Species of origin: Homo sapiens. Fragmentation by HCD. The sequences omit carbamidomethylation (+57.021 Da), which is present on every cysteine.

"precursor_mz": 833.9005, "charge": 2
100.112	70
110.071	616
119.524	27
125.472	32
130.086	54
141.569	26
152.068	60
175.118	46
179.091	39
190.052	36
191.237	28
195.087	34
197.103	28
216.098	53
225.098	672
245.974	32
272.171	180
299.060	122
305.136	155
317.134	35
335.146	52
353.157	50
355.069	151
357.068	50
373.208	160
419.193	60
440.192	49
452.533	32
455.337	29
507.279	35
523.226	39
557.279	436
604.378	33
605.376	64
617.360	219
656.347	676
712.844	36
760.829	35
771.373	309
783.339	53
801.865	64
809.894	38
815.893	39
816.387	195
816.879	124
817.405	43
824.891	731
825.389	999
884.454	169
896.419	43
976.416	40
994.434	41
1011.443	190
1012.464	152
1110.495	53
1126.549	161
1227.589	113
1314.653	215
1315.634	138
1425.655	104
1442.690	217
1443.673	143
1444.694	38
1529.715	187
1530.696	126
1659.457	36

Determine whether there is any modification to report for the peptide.
None to report.

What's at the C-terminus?
Residue: arginine (R).

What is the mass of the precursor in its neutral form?
Result 1665.786 Da; calc: (m/z − 1.00728) × 2.

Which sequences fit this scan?
HSQSTNQLDVGNNPR [confident]

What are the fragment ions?
precursor-NH3++ at 825.389, precursor-H2O++ at 824.891, y6 at 656.347, b2 at 225.098, immonium H at 110.071, y5 at 557.279, y7 at 771.373, y13 at 1442.690, y12 at 1314.653, b9 at 1011.443, y14 at 1529.715, y2 at 272.171, y8 at 884.454, y10 at 1126.549, y11 at 1227.589, y13-NH3 at 1425.655, b7 at 783.339, int(SQ) at 216.098, b3-H2O at 335.146, b3 at 353.157, b4 at 440.192, y1 at 175.118, b8 at 896.419, b9-NH3 at 994.434, b5-H2O at 523.226, y13-H2O++ at 712.844, a2 at 197.103

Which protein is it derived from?
Activin receptor type-1 (ACVR1, Q04771), residues 361 to 375.

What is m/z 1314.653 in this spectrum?
The ion at m/z 1314.653 is y12, corresponding to the last 12 residues (STNQLDVGNNPR), charge 1+.

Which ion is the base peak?
The signal at m/z 825.389 corresponds to precursor-NH3++, namely the whole peptide after loss of ammonia.

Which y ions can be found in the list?
y1, y2, y5, y6, y7, y8, y10, y11, y12, y13 and y14.